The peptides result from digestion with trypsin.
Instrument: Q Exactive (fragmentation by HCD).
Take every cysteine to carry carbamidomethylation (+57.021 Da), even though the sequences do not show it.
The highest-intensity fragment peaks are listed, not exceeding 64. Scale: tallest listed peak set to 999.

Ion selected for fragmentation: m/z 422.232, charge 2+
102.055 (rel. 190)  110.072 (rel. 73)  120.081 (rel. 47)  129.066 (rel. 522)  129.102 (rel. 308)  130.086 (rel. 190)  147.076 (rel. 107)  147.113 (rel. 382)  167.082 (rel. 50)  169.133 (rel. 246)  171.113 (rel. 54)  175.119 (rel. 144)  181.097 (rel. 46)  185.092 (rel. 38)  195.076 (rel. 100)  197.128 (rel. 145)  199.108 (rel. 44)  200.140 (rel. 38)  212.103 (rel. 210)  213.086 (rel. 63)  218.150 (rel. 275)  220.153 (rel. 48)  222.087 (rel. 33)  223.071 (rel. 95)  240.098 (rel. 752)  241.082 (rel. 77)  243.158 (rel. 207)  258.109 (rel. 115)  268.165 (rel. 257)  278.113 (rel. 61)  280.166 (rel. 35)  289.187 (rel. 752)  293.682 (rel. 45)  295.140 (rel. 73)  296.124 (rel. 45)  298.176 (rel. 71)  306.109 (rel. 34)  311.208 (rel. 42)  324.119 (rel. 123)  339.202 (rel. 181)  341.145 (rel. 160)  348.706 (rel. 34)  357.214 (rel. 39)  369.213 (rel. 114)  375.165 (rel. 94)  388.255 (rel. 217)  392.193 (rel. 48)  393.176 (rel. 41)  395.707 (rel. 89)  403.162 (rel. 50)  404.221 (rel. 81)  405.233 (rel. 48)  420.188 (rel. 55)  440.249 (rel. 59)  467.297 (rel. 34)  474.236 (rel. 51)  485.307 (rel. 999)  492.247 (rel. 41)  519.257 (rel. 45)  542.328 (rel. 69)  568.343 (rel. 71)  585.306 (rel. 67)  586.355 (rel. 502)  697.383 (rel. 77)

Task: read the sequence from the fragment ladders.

Precursor m/z 422.232 at 2+ works out to 842.449 Da neutral mass.

Reading the y ions from the C-terminus, with water plus a proton (19.018) as the start:
y1 147.113: +128.095 = K
y2 218.150: +71.037 = A
y3 289.187: +71.037 = A
y4 388.255: +99.068 = V
y5 485.307: +97.052 = P
y6 586.355: +101.048 = T
What remains between the final y ion and the whole peptide (MH+)? 257.10 = possibly A + W, or C(+57.02) + P, or E + Q

So far the sequence reads <257.10>TPVAAK, with masses in place of the unread parts.

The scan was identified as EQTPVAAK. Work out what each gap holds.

EQ weighs 257.101, for the gap of 257.10.
The whole peptide comes to 842.450 Da, against 842.449 measured.

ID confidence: firm, 99%
Peaks accounted for:
ion	m/z
a1	102.06
y1-H2O	129.10
y1-NH3	130.09
y1	147.11
int(PV-CO)	169.13
int(VA)	171.11
int(TP-H2O)	181.10
int(PV)	197.13
int(TP)	199.11
y2-H2O	200.14
y2	218.15
b2-H2O	240.10
b2-NH3	241.08
y5(2+)	243.16
b2	258.11
int(PVA)	268.17
int(TPV-H2O)	280.17
y3	289.19
y6(2+)	293.68
int(TPV)	298.18
int(PVAA)	339.20
b3-H2O	341.15
y7-H2O(2+)	348.71
int(TPVA)	369.21
y4	388.26
y5	485.31
y6-H2O	568.34
y6	586.36
y7-NH3	697.38